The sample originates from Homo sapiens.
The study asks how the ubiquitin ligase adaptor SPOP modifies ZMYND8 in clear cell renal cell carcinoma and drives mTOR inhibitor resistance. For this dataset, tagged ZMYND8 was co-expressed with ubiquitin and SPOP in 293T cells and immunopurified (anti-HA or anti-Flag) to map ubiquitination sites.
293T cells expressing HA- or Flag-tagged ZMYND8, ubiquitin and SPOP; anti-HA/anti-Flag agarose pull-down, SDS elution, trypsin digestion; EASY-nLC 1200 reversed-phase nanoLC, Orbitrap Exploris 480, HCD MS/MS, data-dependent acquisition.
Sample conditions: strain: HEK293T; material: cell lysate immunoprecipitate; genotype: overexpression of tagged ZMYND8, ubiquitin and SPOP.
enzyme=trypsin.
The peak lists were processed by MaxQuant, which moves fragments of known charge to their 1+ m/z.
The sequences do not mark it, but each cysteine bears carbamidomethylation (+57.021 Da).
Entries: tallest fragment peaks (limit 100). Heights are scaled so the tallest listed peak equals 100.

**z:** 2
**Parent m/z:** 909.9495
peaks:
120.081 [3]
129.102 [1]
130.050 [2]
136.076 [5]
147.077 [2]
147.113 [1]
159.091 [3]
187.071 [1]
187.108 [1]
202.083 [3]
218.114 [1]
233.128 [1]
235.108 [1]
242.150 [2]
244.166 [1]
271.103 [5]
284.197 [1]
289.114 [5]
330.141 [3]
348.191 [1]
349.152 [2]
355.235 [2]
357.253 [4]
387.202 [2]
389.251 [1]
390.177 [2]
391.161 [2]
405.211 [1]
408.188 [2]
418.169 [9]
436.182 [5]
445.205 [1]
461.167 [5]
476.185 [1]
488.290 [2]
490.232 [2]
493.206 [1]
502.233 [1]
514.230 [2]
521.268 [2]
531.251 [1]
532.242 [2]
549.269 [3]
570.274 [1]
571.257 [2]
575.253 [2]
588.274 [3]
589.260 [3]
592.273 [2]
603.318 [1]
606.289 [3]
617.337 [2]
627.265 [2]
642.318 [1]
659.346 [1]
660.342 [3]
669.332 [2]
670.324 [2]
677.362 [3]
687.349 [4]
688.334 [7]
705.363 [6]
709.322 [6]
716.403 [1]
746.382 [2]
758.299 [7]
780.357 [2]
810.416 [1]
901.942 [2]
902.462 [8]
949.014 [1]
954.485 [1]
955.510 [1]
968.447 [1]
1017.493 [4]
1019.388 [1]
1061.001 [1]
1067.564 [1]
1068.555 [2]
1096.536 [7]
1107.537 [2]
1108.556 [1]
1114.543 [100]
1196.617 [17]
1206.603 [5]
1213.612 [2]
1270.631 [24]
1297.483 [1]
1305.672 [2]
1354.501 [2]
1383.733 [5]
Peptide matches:
1) SNSFIGVPN(deam)GEVEMPLK, 0.99
Chemical formula: C80H127N19O27S; Mass error: -1.4 ppm; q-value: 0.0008; Source protein: Tudor domain-containing protein 3 (TDRD3, Q9H7E2); Residues: 487-503; Protein's organism: Homo sapiens; Measured neutral mass: 1817.884 Da; Order not fixed by the main ion series: S1-N2, G10-E11, P15-L16
Assignments: imm(F) (120.08), y1-H2O (129.10), y1 (147.11), int. GE (187.07), b2 (202.08), int. SF (235.11), b3-H2O (271.10), b3 (289.11), int. SFI (348.19), int. NSF (349.15), y3 (357.25), int. SFIG (405.21), a4 (408.19), b4-H2O (418.17), b4 (436.18), y4 (488.29), a5 (521.27), b5-H2O (531.25), b5-NH3 (532.24), b5 (549.27), b6-H2O (588.27), b6-NH3 (589.26), b6 (606.29), y5 (617.34), int. PN(deam)GEVE (627.27), a7 (677.36), b7-H2O (687.35), b7-NH3 (688.33), b7 (705.36), y6 (716.40), y8 (902.46), y9 (1017.49), y10-H2O (1096.54), y10 (1114.54), y11 (1213.61), y12 (1270.63), y13 (1383.73)